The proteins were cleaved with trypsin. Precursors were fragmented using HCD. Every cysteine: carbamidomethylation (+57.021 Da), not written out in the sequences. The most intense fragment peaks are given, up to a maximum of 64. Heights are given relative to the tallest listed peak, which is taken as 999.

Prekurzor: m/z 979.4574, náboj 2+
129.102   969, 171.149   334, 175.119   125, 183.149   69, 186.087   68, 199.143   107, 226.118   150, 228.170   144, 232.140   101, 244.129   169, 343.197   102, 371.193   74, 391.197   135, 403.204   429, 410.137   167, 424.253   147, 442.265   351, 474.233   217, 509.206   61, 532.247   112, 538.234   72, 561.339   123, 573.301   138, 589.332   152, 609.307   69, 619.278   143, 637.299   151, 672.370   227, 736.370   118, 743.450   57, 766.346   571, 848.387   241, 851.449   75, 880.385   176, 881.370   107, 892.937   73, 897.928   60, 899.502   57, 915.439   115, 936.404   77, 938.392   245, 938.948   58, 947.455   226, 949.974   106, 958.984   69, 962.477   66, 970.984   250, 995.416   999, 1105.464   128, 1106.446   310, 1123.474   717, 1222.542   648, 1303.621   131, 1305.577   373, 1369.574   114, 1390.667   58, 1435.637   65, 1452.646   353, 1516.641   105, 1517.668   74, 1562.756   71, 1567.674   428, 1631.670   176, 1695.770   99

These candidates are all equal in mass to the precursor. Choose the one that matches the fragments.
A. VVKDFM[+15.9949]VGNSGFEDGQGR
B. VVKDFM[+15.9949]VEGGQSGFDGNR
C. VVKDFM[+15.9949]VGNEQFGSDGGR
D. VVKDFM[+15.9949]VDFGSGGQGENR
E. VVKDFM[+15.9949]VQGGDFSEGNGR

Answer E: VVKDFM[+15.9949]VQGGDFSEGNGR.

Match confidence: near certain
What each peak is: 171.149 a2 | 175.119 y1 | 186.087 int QG | 199.143 b2 | 228.170 int VK | 232.140 y2 | 244.129 int KD | 343.197 int VKD | 391.197 int KDF | 403.204 y4 | 410.137 int DFM[+15.9949] | 424.253 b4-H2O | 442.265 b4 | 509.206 int DFM[+15.9949]V | 532.247 y5 | 538.234 int KDFM[+15.9949] | 561.339 a5 | 589.332 b5 | 619.278 y6 | 672.370 b6-CH4SO | 736.370 b6 | 766.346 y7 | 848.387 y16-CH4SO 2+ | 880.385 y16 2+ | 881.370 y8 | 899.502 b8-CH4SO | 938.392 y9 | 947.455 precursor-CH4SO 2+ | 995.416 y10 | 1105.464 y11-H2O | 1106.446 y11-NH3 | 1123.474 y11 | 1222.542 y12 | 1305.577 y13-CH4SO | 1369.574 y13 | 1452.646 y14-CH4SO | 1516.641 y14 | 1567.674 y15-CH4SO | 1631.670 y15 | 1695.770 y16-CH4SO